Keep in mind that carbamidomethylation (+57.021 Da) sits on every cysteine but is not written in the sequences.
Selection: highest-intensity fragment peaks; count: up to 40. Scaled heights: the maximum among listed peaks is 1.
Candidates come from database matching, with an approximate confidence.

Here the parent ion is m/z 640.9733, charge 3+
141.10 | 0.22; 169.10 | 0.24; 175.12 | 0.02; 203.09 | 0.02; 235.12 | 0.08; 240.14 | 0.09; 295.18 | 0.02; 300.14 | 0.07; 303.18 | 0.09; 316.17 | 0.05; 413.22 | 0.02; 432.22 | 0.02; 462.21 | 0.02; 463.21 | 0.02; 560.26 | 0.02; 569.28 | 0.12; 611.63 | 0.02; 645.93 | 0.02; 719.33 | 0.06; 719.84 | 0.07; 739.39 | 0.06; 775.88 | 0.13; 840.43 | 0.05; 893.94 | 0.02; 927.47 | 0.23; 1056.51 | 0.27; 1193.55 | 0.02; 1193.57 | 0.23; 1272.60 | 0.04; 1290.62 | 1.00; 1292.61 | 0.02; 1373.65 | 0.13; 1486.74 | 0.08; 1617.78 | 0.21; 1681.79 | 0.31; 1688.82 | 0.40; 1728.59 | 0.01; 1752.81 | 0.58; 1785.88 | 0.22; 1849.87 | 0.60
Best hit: APAMLM(ox)PHESTVAHEQR - 99%
Monoisotopic mass: 1919.8982 Da
Error: -0.1 ppm
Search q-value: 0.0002
Neutral mass: 1919.898 Da
Order not fixed by the main ion series: V12-A13
Matched peaks: 141.10 is a2, 169.10 is b2, 175.12 is y1, 203.09 is internal-AM, 235.12 is internal-PH, 240.14 is b3, 303.18 is y2, 316.17 is internal-AML, 413.22 is internal-PAML, 432.22 is y3, 463.21 is internal-AMLM(ox), 560.26 is internal-PAMLM(ox), 569.28 is y4, 719.33 is y12^2, 739.39 is y6, 775.88 is y13^2, 840.43 is y7, 927.47 is y8, 1056.51 is y9, 1193.57 is y10, 1272.60 is y11-H2O, 1290.62 is y11, 1373.65 is y12-CH4SO, 1486.74 is y13-CH4SO, 1617.78 is y14-CH4SO, 1681.79 is y14, 1688.82 is y15-CH4SO, 1752.81 is y15, 1785.88 is y16-CH4SO, 1849.87 is y16

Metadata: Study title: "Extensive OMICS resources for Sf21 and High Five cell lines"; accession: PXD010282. Species listed for the study: Spodoptera frugiperda and Trichoplusia ni. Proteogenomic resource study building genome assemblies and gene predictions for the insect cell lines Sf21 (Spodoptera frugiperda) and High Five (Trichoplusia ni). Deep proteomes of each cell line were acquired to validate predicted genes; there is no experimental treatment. The sample: strain: High Five; material: cells; extract: tryptic peptides, high pH reversed-phase prefractionated; method: MaxQuant Andromeda peak list, HCD FTMS. The protein sample was treated with trypsin for digestion. Peaks come from MaxQuant's processed lists, in which most multiply charged fragments are given as 1+.